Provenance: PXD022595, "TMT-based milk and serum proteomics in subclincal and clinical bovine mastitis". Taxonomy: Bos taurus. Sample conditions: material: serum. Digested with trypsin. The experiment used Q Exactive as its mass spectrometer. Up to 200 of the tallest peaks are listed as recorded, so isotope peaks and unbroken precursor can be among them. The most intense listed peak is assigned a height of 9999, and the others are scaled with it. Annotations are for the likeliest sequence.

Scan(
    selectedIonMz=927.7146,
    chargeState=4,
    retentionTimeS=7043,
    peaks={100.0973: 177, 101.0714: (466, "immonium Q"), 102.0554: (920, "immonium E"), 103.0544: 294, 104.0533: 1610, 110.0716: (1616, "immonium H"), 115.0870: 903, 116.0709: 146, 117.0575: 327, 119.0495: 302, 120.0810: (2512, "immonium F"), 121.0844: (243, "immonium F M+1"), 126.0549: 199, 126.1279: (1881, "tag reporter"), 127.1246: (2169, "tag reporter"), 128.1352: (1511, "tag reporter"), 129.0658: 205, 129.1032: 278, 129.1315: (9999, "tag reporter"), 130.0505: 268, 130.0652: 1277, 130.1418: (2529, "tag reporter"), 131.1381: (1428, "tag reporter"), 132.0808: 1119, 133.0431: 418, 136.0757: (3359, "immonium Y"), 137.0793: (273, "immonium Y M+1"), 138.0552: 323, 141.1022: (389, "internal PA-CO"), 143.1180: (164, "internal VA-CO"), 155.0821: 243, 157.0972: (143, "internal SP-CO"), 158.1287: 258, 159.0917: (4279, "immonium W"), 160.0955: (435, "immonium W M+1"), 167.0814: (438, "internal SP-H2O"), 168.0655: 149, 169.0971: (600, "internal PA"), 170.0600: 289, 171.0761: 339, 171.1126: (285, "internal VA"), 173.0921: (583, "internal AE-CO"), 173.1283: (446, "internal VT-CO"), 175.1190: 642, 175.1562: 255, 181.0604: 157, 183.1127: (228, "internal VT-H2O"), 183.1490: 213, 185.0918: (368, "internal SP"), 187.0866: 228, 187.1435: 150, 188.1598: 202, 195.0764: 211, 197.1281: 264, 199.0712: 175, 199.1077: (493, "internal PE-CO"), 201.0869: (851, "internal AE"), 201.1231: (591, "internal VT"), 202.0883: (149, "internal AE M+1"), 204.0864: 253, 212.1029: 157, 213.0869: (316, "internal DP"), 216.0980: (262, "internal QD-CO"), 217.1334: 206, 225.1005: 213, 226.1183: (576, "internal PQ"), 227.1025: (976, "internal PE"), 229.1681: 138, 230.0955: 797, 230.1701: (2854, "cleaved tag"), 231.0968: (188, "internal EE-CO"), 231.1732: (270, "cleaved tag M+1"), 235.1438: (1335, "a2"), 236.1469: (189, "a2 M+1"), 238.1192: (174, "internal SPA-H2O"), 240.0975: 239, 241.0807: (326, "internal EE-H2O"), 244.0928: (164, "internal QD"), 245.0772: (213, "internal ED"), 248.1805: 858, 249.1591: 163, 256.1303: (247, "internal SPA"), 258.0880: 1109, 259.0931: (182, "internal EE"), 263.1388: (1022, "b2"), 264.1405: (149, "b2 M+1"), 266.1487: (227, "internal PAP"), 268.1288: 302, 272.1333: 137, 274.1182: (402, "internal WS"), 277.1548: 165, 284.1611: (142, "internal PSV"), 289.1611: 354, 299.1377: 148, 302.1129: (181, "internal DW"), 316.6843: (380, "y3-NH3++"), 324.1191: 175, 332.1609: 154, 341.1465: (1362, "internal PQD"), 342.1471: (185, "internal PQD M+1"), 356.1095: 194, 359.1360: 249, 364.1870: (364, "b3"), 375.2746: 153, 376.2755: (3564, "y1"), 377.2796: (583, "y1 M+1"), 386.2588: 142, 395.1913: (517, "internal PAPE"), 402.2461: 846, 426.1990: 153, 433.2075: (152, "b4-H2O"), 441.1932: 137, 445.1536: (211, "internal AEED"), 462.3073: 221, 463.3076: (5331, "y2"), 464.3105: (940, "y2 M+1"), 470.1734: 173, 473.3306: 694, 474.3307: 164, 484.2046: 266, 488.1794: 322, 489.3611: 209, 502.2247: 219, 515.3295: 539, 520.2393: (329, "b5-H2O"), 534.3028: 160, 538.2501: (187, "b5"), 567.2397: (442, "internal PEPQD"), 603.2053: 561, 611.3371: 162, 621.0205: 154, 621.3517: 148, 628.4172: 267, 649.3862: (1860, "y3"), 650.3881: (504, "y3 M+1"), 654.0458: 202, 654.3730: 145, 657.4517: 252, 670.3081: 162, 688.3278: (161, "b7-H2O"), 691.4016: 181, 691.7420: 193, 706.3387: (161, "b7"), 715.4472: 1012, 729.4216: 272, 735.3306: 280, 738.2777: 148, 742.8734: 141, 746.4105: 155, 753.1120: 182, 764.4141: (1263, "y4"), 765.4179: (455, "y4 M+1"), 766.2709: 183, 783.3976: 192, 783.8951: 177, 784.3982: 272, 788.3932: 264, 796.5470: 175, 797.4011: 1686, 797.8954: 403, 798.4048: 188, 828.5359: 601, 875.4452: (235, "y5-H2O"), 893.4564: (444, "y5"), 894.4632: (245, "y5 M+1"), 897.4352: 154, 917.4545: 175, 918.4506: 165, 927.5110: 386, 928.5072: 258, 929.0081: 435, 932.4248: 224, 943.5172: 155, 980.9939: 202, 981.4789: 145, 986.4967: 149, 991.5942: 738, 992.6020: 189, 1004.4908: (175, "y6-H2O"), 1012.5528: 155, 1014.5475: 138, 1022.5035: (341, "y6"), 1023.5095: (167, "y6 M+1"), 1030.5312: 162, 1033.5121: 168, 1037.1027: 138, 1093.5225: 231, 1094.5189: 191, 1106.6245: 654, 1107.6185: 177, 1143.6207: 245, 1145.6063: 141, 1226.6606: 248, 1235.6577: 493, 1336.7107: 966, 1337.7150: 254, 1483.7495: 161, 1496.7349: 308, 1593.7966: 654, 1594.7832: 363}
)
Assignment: YVTSSPAPEPQDPSVYFVHSILTVAEEDWSK[+229.1629] (confidence 90%)
Precursor error: +1.3 ppm
Cleavages seen: 10 of 30
Observed mass: 3706.829 Da
Order taken from the database: Y1-V2, P6-A7, P8-A25